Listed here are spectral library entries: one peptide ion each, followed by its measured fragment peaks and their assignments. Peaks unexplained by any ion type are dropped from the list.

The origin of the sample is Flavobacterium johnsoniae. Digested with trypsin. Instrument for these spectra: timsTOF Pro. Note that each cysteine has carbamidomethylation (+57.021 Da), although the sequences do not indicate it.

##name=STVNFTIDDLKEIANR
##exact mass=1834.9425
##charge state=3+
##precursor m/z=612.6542
mass  rel_int  Annotation
270.142  9  b(3)-H2O
360.194  5  y(3)
537.284  4  y(9)^2
593.831  15  y(10)^2
602.334  19  y(5)
606.649  19  p-H2O^3
644.343  28  y(11)^2
709.380  5  y(12)-NH3^2
730.412  4  y(6)
766.389  10  y(13)-NH3^2
824.445  18  y(14)^2
843.501  9  y(7)
844.510  9  y(7)+i
958.534  5  y(8)
1073.568  5  y(9)
1434.760  51  y(12)
1548.805  100  y(13)
//
ID confidence: 99%